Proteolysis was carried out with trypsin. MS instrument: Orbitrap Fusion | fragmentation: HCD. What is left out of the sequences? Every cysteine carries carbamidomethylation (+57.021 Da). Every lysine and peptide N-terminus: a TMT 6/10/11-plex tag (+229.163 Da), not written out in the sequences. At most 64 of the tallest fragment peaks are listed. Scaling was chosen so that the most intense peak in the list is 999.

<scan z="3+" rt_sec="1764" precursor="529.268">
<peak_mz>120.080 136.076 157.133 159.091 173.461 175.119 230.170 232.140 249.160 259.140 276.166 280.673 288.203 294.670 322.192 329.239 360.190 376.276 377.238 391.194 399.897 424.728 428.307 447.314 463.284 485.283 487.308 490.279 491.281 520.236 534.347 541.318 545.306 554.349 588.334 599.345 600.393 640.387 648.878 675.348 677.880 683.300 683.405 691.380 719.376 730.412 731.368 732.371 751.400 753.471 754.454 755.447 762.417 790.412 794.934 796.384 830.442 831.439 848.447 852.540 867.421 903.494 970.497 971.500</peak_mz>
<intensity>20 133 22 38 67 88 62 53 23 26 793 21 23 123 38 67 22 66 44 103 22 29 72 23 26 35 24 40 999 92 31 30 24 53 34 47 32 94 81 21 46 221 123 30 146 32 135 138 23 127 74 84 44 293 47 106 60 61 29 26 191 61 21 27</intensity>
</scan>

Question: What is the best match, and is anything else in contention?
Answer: FNPMAIYEN[+0.9840]TR (0.99)

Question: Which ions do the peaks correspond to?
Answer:
ion	m/z
imm. F	120.080
imm. Y	136.076
y1	175.119
whole tag	230.170
y2-17	259.140
y2	276.166
b1	377.238
y3	391.194
a2	463.284
b2	491.281
y4	520.236
b3	588.334
y5	683.300
a4	691.380
b4	719.376
a5	762.417
b5	790.412
y6	796.384
y7	867.421
b6	903.494

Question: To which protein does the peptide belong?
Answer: Lysozyme-like protein 4 (LYZL4, Q96KX0), residues 57 to 67.